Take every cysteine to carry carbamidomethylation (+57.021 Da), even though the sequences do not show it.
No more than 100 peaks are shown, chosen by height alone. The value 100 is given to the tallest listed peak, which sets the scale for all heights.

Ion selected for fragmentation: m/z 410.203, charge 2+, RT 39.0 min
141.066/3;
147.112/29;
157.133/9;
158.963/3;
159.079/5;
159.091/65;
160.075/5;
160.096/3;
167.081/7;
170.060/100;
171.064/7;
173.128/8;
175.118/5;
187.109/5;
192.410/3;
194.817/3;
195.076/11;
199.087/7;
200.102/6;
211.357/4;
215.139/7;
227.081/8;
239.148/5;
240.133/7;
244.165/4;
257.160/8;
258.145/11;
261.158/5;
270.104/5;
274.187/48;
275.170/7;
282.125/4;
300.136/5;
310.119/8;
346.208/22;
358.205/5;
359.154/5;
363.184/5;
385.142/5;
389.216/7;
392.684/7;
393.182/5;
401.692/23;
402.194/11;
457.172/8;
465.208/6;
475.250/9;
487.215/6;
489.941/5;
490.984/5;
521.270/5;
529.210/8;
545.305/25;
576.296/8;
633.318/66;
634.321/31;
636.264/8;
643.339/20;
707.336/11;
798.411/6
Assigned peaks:
147.112 → y1
275.170 → y2
346.208 → y3
475.250 → y4
576.296 → y5
633.318 → y6
257.160 → y2-H2O
258.145 → y2-NH3
401.692 → precursor-NH3²⁺
359.154 → internal GTEA
159.091 → imm. W
160.096 → imm. W 13C
402.194 → precursor-NH3²⁺ 13C
634.321 → y6 13C
Assignment: WGTEAQK
Match confidence: very high, 99%
Modifications: none | Theoretical neutral mass: 818.3923 Da | Bond coverage: 6 of 6 | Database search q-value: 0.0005 | Precursor neutral mass: 818.391 Da | Stretches of unproven order: none

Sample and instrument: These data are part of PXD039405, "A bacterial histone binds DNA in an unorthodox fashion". Protein digestion was performed with trypsin. Fragmentation technique: HCD.